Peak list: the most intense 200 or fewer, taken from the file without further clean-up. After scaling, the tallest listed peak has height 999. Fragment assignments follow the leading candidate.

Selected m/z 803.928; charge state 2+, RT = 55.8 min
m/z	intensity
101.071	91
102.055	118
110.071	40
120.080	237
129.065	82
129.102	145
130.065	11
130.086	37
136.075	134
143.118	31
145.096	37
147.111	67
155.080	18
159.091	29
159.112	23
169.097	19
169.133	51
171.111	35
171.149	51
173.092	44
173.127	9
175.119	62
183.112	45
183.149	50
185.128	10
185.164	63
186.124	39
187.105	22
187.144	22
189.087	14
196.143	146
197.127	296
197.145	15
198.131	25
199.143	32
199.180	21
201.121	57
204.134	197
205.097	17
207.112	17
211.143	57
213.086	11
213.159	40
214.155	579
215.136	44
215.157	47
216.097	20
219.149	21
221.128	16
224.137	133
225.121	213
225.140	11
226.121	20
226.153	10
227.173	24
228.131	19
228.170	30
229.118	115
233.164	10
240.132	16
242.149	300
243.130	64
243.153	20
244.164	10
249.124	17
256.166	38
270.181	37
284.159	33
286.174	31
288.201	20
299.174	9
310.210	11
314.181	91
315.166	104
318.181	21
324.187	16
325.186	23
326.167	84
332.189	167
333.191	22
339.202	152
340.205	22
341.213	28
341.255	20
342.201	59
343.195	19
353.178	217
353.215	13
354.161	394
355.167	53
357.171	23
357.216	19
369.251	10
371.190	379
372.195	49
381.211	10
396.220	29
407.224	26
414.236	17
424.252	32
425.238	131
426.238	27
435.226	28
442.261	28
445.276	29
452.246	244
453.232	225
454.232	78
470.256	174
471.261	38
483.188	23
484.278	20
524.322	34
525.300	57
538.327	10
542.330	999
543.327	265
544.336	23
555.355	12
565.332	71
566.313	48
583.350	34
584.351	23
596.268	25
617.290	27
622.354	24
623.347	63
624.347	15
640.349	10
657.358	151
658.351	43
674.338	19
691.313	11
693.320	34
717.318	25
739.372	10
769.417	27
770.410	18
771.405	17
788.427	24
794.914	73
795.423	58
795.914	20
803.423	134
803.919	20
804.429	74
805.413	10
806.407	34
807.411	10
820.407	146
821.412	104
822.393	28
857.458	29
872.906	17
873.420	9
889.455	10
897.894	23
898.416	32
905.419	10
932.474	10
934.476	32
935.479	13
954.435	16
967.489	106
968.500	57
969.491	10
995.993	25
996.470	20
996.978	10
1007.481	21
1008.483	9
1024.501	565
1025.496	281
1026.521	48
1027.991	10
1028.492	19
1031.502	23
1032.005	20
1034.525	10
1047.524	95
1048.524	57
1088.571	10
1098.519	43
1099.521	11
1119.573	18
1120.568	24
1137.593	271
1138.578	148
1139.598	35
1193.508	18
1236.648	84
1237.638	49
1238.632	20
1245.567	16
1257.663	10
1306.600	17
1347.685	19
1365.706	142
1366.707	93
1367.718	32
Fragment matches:
| m/z | ion |
|---|---|
| 147.111 | y1 |
| 204.134 | y2 |
| 332.189 | y3 |
| 445.276 | y4 |
| 542.330 | y5 |
| 657.358 | y6 |
| 820.407 | y7 |
| 967.489 | y8 |
| 1024.501 | y9 |
| 1137.593 | y10 |
| 1236.648 | y11 |
| 1365.706 | y12 |
| 242.149 | b2 |
| 371.190 | b3 |
| 470.256 | b4 |
| 583.350 | b5 |
| 129.102 | y1-H2O |
| 130.086 | y1-NH3 |
| 186.124 | y2-H2O |
| 187.105 | y2-NH3 |
| 314.181 | y3-H2O |
| 315.166 | y3-NH3 |
| 525.300 | y5-NH3 |
| 1007.481 | y9-NH3 |
| 1119.573 | y10-H2O |
| 1120.568 | y10-NH3 |
| 1347.685 | y12-H2O |
| 674.338 | y12-H2O(2+) |
| 224.137 | b2-H2O |
| 225.121 | b2-NH3 |
| 353.178 | b3-H2O |
| 354.161 | b3-NH3 |
| 452.246 | b4-H2O |
| 453.232 | b4-NH3 |
| 565.332 | b5-H2O |
| 566.313 | b5-NH3 |
| 622.354 | b6-H2O |
| 623.347 | b6-NH3 |
| 769.417 | b7-H2O |
| 770.410 | b7-NH3 |
| 932.474 | b8-H2O |
| 1047.524 | b9-H2O |
| 1257.663 | b11-H2O |
| 101.071 | a1 |
| 214.155 | a2 |
| 343.195 | a3 |
| 794.914 | prec-H2O(2+) |
| 143.118 | internal LG-CO |
| 171.111 | internal LG |
| 183.149 | internal PL-CO |
| 185.164 | internal VL-CO |
| 201.121 | internal EV-CO |
| 205.097 | internal GF |
| 211.143 | internal PL |
| 213.086 | internal DP |
| 213.159 | internal VL |
| 229.118 | internal EV |
| 270.181 | internal VLG |
| 318.181 | internal LGF |
| 339.202 | internal PLQ |
| 342.201 | internal IEV |
| 396.220 | internal PLQG |
| 454.232 | internal DPLQ |
| 483.188 | internal GFYD |
| 102.055 | immonium E |
| 120.080 | immonium F |
| 136.075 | immonium Y |
| 215.157 | a2 isotope |
| 225.140 | b2-H2O isotope |
| 243.153 | b2 isotope |
| 333.191 | y3 isotope |
| 340.205 | internal PLQ isotope |
| 355.167 | b3-NH3 isotope |
| 372.195 | b3 isotope |
| 471.261 | b4 isotope |
| 584.351 | b5 isotope |
| 624.347 | b6-NH3 isotope |
| 795.423 | prec-H2O(2+) isotope |
| 821.412 | y7 isotope |
| 968.500 | y8 isotope |
| 1008.483 | y9-NH3 isotope |
| 1025.496 | y9 isotope |
| 1048.524 | b9-H2O isotope |
| 1366.707 | y12 isotope |
| 1367.718 | y12 2nd isotope |
Leading candidate: QIEVLGFYDPLQGK - 99%
Molecular formula: C75H115N17O22 | Monoisotopic mass: 1605.8403 Da | Bonds covered: 12 of 13 | Neutral mass: 1605.841 Da
Probable second peptide in the scan: VVGIVFPGGSNHFPFDYVNSTR, 3+, precursor 803.74. Ions: y1 175.119, b2 199.143, b3 256.166, b4 369.251, y6 739.372, y9 1098.519

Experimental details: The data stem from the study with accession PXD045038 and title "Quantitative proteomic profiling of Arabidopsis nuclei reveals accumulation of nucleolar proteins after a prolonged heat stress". Sample from Arabidopsis thaliana. Conditions of this sample: strain: Col-0; material: seedling nuclei; time: 15-day-old seedlings; medium: MS medium with 1% sucrose; extract: nuclear protein extract. Protease: trypsin. The experiment used Q Exactive Plus as its mass spectrometer.